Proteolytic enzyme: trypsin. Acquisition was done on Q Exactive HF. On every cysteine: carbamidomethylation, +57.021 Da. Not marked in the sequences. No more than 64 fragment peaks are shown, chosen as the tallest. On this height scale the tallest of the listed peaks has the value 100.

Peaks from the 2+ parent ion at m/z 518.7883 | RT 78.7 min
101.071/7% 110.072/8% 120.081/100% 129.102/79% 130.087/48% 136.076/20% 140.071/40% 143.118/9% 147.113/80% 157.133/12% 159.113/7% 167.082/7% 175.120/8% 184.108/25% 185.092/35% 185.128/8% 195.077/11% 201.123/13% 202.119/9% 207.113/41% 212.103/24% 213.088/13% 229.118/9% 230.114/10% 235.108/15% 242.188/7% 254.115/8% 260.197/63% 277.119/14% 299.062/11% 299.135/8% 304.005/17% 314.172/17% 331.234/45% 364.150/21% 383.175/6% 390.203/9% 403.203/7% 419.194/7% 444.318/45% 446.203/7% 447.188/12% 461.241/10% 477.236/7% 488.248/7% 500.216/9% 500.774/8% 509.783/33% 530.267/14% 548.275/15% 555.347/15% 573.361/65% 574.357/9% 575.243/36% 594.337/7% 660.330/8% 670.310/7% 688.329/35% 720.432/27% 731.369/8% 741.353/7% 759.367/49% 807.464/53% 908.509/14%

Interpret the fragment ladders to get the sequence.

Neutral precursor mass: 1035.562 Da, from m/z 518.7883 at charge 2+.

Beginning at water plus a proton (19.018), read the y ions from the C-terminus:
y1 147.113: +128.095 = K
y2 260.197: +113.084 = L/I
y3 331.234: +71.037 = A
y4 444.318: +113.084 = L/I
y5 573.361: +129.043 = E
y6 720.432: +147.071 = F
y7 807.464: +87.032 = S
y8 908.509: +101.045 = T
How far from the last y ion to MH+? 128.06 = Q

Peptide matched to the spectrum: QTSFELALK, computed mass 1035.560 Da. Caveat: nothing in these steps tells L from I.

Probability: 99%
Explained peaks:
m/z 101.07: a(1)
m/z 120.08: immonium F
m/z 129.10: y(1)-H2O
m/z 130.09: y(1)-NH3
m/z 147.11: y(1)
m/z 157.13: internal LA-CO
m/z 185.13: internal LA
m/z 202.12: a(2)
m/z 207.11: internal SF-CO
m/z 212.10: b(2)-H2O
m/z 213.09: b(2)-NH3
m/z 230.11: b(2)
m/z 235.11: internal SF
m/z 242.19: y(2)-H2O
m/z 260.20: y(2)
m/z 277.12: internal FE
m/z 299.14: b(3)-H2O
m/z 314.17: internal ELA
m/z 331.23: y(3)
m/z 364.15: internal SFE
m/z 390.20: internal FEL
m/z 444.32: y(4)
m/z 446.20: b(4)-H2O
m/z 447.19: b(4)-NH3
m/z 461.24: internal FELA
m/z 477.24: internal SFEL
m/z 509.78: prec-H2O++
m/z 555.35: y(5)-H2O
m/z 573.36: y(5)
m/z 575.24: b(5)-H2O
m/z 688.33: b(6)-H2O
m/z 720.43: y(6)
m/z 759.37: b(7)-H2O
m/z 807.46: y(7)
m/z 908.51: y(8)